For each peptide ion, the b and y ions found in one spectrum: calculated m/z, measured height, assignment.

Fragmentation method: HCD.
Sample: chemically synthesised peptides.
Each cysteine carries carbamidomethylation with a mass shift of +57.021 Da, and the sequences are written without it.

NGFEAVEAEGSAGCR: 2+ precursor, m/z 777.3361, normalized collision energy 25
172.0717=8 b2+; 175.1190=3 y1+; 319.1401=32 b3+; 335.1496=2 y2+; 392.1711=11 y3+
448.1827=18 b4+; 463.2082=10 y4+; 519.2198=23 b5+; 550.2402=7 y5+; 607.2617=40 y6+
618.2882=19 b6+; 691.8039=4 y13++; 720.3146=2 y14++; 736.3043=31 y7+; 747.3308=9 b7+
807.3414=50 y8+; 818.3679=7 b8+; 936.3840=100 y9+; 947.4105=6 b9+; 1004.4319=3 b10+
1035.4524=48 y10+; 1091.4640=1 b11+; 1106.4895=42 y11+; 1235.5321=32 y12+; 1382.6005=1 y13+

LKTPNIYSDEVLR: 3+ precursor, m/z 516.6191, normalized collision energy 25
175.1190=6 y1+; 242.1863=8 b2+; 277.6685=4 b5++; 288.2030=7 y2+; 316.1741=2 y5++
334.2105=7 b6++; 343.2340=3 b3+; 359.6901=6 y6++; 387.2714=11 y3+; 415.7422=6 b7++
441.2218=13 y7++; 497.7638=1 y8++; 554.3297=20 b5+; 603.3117=5 y10++; 631.3409=28 y5+
653.8355=10 y11++; 667.4138=28 b6+; 717.8830=9 y12++; 718.3730=100 y6+; 830.4771=4 b7+
881.4363=33 y7+; 917.5091=2 b8+; 994.5204=1 y8+

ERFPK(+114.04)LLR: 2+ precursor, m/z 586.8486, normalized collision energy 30
175.1190=49 y1+; 286.1510=16 b2+; 288.2030=7 y2+; 370.7425=11 y5++; 401.2871=4 y3+
433.2194=9 b3+; 444.2767=7 y6++; 499.7927=5 b7++; 522.3273=100 y7++; 740.4777=30 y5+
772.4100=4 b5+; 885.4941=9 b6+; 887.5461=43 y6+; 998.5782=22 b7+

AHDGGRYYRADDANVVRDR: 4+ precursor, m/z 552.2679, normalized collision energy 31
175.1190=67 y1+; 209.1033=67 b2+; 415.2356=100 y7++; 530.2625=67 y9++; 677.9842=33 b18+++
689.3002=33 b12++

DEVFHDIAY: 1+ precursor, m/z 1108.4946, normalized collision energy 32
245.0768=21 b2+; 253.1183=1 y2+; 344.1452=26 b3+; 491.2137=5 b4+; 618.2882=18 y5+
628.2725=25 b5+; 743.2995=100 b6+; 765.3566=4 y6+; 856.3835=26 b7+; 927.4207=15 b8+

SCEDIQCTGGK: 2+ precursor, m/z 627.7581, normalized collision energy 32
147.1128=9 y1+; 204.1343=9 y2+; 248.0699=80 b2+; 261.1557=21 y3+; 362.2034=29 y4+
377.1125=14 b3+; 492.1395=31 b4+; 504.2267=2 y9++; 522.2341=50 y5+; 584.2421=12 y10++
605.2236=5 b5+; 650.2927=55 y6+; 763.3767=38 y7+; 878.4036=66 y8+; 1007.4462=100 y9+

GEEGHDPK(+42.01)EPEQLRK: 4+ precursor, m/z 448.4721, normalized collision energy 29
147.1128=6 y1+; 187.0713=47 b2+; 272.6819=2 y4++; 303.2139=6 y2+; 385.7296=100 y6++
389.5558=29 y9+++; 416.2980=11 y3+; 450.2509=6 y7++; 473.5844=15 y11+++; 492.5916=19 y12+++
535.3036=4 y8++; 535.6058=29 y13+++; 544.3566=32 y4+; 583.8300=47 y9++; 625.2213=8 b6+
641.3435=11 y10++; 673.3992=13 y5+; 688.2917=12 b12++; 770.4519=78 y6+; 899.4945=12 y7+

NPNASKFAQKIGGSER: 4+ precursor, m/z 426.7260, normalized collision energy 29
175.1190=24 y1+; 212.1030=12 b2+; 304.1616=6 y2+; 309.6639=6 y6++; 315.8419=4 y9+++
364.8647=12 y10+++; 373.7114=20 y7++; 391.1936=6 y3+; 407.5630=12 y11+++; 436.5737=26 y12+++
437.7407=20 y8++; 448.2150=14 y4+; 460.2528=30 y13+++; 473.2592=58 y9++; 498.2671=24 y14+++
505.2365=100 y5+; 530.6180=30 y15+++; 546.7935=52 y10++; 610.8409=6 y11++; 618.3206=42 y6+
654.3569=12 y12++; 689.8755=8 y13++; 746.4155=12 y7+; 746.8970=6 y14++; 874.4741=2 y8+
945.5112=2 y9+

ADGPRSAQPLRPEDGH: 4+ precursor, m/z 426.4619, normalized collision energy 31
156.0768=55 y1+; 187.0713=15 b2+; 213.0982=22 y2+; 244.0928=2 b3+; 307.4910=6 y8+++
328.1252=3 y3+; 328.1616=1 b7++; 350.1772=2 y9+++; 355.6645=1 y6++; 392.1908=1 b8++
412.2065=5 y7++; 460.7329=54 y8++; 487.2515=8 y13+++; 506.2587=100 y14+++; 544.6010=39 y15+++
554.2205=6 y5+; 584.2787=3 b6+; 655.3158=8 b7+; 681.8473=13 y12++; 823.4057=2 y7+
920.4584=3 y8+

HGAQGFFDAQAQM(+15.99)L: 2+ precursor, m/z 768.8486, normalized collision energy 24
132.1019=3 y1+; 195.0876=3 b2+; 266.1248=4 b3+; 279.1373=100 y2+; 394.1833=11 b4+
407.1959=32 y3+; 430.6879=3 b8++; 451.2048=6 b5+; 466.2065=15 b9++; 478.2330=27 y4+
530.2358=17 b10++; 565.7543=34 b11++; 598.2732=23 b6+; 606.2916=11 y5+; 629.7836=19 b12++
677.3287=7 y6+; 703.3013=98 b13++; 745.3416=23 b7+; 792.3557=4 y7+; 860.3686=23 b8+
931.4057=29 b9+; 939.4241=5 y8+; 1059.4642=64 b10+; 1086.4924=1 y9+; 1130.5013=57 b11+
1143.5139=2 y10+; 1258.5599=67 b12+; 1271.5725=1 y11+; 1405.5953=1 b13+

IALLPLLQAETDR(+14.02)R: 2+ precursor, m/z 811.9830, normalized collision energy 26
175.1190=6 y1+; 185.1284=7 b2+; 298.2125=31 b3+; 345.2357=100 y2+; 561.3104=10 y4+
606.8384=55 y10++; 621.4334=8 b6+; 719.9225=6 y12++; 734.5175=7 b7+; 755.4410=7 y13++
1212.6696=28 y10+; 1278.7303=38 b12+; 1448.8472=8 b13+

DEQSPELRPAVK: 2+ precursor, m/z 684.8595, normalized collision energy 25
147.1128=20 y1+; 245.0768=20 b2+; 373.1354=30 b3+; 414.2711=20 y4+; 455.2794=20 y8++
460.1674=40 b4+; 562.8248=50 y10++; 570.3722=10 y5+; 627.3461=50 y11++; 683.4563=20 y6+
909.5516=100 y8+; 955.4479=20 b8+; 996.5837=50 y9+; 1222.6062=20 b11+